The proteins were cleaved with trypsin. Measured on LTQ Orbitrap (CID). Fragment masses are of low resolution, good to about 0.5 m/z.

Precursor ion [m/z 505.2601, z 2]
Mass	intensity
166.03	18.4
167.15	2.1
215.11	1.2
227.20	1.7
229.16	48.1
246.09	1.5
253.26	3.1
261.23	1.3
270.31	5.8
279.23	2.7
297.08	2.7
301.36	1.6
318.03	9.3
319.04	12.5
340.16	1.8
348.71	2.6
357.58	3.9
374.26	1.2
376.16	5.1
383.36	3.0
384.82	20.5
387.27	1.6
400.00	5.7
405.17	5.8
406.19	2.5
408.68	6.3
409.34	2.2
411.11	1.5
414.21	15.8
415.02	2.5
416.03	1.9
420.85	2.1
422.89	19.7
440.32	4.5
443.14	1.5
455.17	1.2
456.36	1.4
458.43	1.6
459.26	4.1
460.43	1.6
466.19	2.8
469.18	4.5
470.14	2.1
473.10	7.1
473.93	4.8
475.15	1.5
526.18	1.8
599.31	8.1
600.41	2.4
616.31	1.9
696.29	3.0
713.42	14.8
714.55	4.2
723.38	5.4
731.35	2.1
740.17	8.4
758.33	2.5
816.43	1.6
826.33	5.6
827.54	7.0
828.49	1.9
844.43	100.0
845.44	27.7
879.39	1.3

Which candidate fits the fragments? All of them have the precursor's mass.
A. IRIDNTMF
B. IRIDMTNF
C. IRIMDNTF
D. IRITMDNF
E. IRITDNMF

Answer E: IRITDNMF. A count of matched b and y ions gives 9 for A, 6 for B, 6 for C, 7 for D and 12 for E.

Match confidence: 99%
Assignments: [(166.03, "y1"), (253.26, "b2-NH3"), (270.31, "b2"), (297.08, "y2"), (383.36, "b3"), (411.11, "y3"), (422.89, "b7²⁺"), (599.31, "b5"), (600.41, "b5 13C"), (696.29, "b6-NH3"), (713.42, "b6"), (714.55, "b6 13C"), (723.38, "y6-NH3"), (740.17, "y6"), (826.33, "b7-H2O"), (844.43, "b7"), (845.44, "b7 13C")]